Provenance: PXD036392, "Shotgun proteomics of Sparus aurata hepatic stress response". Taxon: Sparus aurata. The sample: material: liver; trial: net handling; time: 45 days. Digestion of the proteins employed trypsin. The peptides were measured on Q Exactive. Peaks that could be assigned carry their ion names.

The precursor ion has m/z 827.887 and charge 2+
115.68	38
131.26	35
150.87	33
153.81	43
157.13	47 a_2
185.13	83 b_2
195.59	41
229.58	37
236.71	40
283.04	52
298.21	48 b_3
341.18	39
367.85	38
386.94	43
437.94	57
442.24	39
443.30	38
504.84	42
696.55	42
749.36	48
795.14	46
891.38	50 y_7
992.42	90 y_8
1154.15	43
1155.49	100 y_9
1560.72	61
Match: ALLAMYTNQADQC[+57.0215]R - strong, 90%
PTMs: carbamidomethylation on C13
Calculated monoisotopic mass: 1653.7603 Da
Cleavages seen: 5 of 13
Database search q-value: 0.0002
From protein: Signal recognition particle subunit SRP72 (SRP72, A0A671UWD8)
Protein positions: 307-320
Species: Sparus aurata
Measured neutral mass: 1653.759 Da
Residues whose order the peaks leave open: A1-L2, A4-M5, N8-R14